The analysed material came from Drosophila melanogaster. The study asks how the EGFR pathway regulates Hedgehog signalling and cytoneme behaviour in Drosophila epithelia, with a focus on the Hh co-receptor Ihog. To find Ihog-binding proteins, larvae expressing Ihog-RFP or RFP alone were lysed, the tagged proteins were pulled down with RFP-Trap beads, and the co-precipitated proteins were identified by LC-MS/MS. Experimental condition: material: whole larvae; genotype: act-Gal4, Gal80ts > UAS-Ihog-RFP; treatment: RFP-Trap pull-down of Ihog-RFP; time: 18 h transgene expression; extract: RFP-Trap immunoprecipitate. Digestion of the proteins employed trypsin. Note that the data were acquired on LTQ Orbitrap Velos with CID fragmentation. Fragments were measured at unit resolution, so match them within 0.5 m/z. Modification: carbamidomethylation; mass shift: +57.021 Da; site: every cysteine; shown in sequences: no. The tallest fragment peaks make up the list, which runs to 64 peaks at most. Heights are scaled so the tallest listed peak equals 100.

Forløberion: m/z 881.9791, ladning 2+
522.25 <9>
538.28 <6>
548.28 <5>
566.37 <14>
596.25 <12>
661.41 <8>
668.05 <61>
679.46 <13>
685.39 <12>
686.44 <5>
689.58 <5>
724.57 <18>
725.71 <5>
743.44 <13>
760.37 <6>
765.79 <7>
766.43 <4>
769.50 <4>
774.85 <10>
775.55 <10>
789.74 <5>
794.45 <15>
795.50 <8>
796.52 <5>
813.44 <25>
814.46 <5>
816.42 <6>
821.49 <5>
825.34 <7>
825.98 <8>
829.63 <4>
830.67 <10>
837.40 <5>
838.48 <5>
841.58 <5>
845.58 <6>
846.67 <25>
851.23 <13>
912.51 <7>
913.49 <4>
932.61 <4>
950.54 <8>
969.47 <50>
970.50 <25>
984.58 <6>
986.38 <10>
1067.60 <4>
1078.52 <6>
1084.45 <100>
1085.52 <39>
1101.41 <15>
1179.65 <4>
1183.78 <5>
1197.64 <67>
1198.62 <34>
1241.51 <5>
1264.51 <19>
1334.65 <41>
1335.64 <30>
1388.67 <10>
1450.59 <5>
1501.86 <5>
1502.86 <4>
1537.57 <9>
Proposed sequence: ITTIHLDGVQYFISR (prob. 99%)
PTMs: none
Cleavages seen: 12 of 14
Measured neutral mass: 1761.944 Da
Order not shown by the fragments: I1-T2, S14-R15
Interpreted peaks:
- 522.25: y4
- 685.39: y5
- 813.44: y6
- 912.51: y7
- 969.47: y8
- 1084.45: y9
- 1197.64: y10
- 1334.65: y11
- 668.05: y11++
- 724.57: y12++
- 774.85: y13++
- 566.37: b5
- 679.46: b6
- 794.45: b7
- 950.54: b9
- 1078.52: b10
- 1241.51: b11
- 1388.67: b12
- 1501.86: b13
- 1067.60: y9-NH3
- 1179.65: y10-H2O
- 548.28: b5-H2O
- 661.41: b6-H2O
- 932.61: b9-H2O
- 538.28: a5
- 686.44: y5 iso1
- 795.50: b7 iso1
- 814.46: y6 iso1
- 913.49: y7 iso1
- 970.50: y8 iso1
- 1085.52: y9 iso1
- 1198.62: y10 iso1
- 1335.64: y11 iso1
- 1502.86: b13 iso1